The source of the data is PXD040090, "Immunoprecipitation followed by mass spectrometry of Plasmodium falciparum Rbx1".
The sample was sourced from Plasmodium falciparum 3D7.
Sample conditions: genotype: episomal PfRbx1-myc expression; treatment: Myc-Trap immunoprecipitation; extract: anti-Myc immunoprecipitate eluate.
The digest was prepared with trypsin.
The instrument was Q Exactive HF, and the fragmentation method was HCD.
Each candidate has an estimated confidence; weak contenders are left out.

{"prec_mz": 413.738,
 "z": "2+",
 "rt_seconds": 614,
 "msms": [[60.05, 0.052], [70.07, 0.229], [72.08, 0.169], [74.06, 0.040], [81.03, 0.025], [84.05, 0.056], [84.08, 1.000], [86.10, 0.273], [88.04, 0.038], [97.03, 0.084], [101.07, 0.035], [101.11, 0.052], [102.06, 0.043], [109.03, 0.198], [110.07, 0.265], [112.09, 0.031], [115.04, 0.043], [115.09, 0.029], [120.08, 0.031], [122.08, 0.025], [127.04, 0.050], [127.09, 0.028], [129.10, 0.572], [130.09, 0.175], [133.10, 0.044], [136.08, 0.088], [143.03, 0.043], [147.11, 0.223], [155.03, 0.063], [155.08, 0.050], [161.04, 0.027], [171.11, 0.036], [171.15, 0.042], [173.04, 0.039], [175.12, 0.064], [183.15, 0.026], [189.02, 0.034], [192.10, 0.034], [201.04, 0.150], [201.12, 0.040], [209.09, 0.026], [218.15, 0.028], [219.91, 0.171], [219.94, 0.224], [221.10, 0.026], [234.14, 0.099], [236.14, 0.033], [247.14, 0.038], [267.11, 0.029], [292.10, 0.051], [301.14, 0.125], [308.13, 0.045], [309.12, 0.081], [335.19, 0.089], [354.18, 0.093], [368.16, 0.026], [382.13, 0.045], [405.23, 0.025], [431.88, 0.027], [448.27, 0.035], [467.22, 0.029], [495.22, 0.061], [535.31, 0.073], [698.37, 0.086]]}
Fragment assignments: 147.11 = y1 +K, 234.14 = y2 +S, 335.19 = y3 +T, 448.27 = y4 +L, 535.31 = y5 +S, 698.37 = y6 +Y, 129.10 = y1-H2O, 130.09 = y1-NH3, 101.11 = a1, 405.23 = p-NH3²⁺, 60.05 = imm S, 74.06 = imm T, 84.08 = imm K-NH3, 86.10 = imm L/I, 136.08 = imm Y
Proposed sequence: KYSLTSK
Assignment confidence: confident
Intensity explained: 47%; Protein match: Uncharacterized protein (PF3D7_0704300, A0A143ZVW7); Protein positions: 1198-1204; Protein's organism: Plasmodium falciparum; Neutral mass: 825.461 Da; Residues whose order the peaks leave open: none